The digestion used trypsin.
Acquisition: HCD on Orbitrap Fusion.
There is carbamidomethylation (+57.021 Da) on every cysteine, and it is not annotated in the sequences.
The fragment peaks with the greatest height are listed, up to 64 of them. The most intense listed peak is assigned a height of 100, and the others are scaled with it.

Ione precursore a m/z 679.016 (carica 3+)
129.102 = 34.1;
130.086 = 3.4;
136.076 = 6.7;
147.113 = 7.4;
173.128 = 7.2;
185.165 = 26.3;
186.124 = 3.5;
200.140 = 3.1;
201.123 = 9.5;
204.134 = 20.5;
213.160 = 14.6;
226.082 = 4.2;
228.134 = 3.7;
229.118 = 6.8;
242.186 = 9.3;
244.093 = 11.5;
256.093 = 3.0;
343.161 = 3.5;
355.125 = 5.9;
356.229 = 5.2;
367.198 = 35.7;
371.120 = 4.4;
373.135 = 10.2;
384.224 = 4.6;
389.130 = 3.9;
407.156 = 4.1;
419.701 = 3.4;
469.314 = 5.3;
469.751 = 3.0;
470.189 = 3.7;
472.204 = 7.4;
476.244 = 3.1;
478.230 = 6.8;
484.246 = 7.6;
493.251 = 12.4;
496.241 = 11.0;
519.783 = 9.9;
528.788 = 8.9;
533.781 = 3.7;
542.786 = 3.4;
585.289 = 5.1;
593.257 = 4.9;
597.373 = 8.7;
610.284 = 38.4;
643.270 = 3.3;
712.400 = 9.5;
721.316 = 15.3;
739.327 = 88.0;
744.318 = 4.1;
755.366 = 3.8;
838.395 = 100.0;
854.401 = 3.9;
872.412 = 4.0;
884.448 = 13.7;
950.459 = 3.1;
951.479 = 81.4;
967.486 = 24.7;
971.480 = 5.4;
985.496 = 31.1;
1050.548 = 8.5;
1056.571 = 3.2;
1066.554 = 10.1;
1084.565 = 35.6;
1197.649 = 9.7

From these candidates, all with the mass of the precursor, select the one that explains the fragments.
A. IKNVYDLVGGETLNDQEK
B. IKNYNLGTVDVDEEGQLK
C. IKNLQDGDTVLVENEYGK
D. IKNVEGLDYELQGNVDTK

The answer is C, IKNLQDGDTVLVENEYGK. A count of matched b and y ions gives 4 for A, 3 for B, 22 for C and 3 for D.

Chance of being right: 0.99
Assigned peaks:
m/z 129.10: y1-18
m/z 130.09: y1-17
m/z 136.08: imm Y
m/z 147.11: y1
m/z 173.13: TV-28 internal
m/z 185.17: VL-28 internal
m/z 186.12: y2-18
m/z 200.14: NL-28 internal
m/z 201.12: TV internal
m/z 204.13: y2
m/z 213.16: VL internal
m/z 228.13: NL internal
m/z 229.12: VE internal
m/z 242.19: b2
m/z 244.09: QD internal
m/z 343.16: VEN internal
m/z 355.13: ENE-18 internal
m/z 356.23: b3
m/z 367.20: y3
m/z 373.14: ENE internal
m/z 389.13: DGDT internal
m/z 407.16: NEY internal
m/z 419.70: y7(2+)
m/z 469.31: b4
m/z 472.20: VENE internal
m/z 476.24: y8(2+)
m/z 478.23: y4-18
m/z 484.25: b9-18(2+)
m/z 493.25: b9(2+)
m/z 496.24: y4
m/z 533.78: b10-18(2+)
m/z 542.79: b10(2+)
m/z 593.26: y5-17
m/z 597.37: b5
m/z 610.28: y5
m/z 712.40: b6
m/z 721.32: y6-18
m/z 739.33: y6
m/z 838.40: y7
m/z 884.45: b8
m/z 951.48: y8
m/z 967.49: b9-18
m/z 985.50: b9
m/z 1050.55: y9
m/z 1056.57: a10
m/z 1066.55: b10-18
m/z 1084.57: b10
m/z 1197.65: b11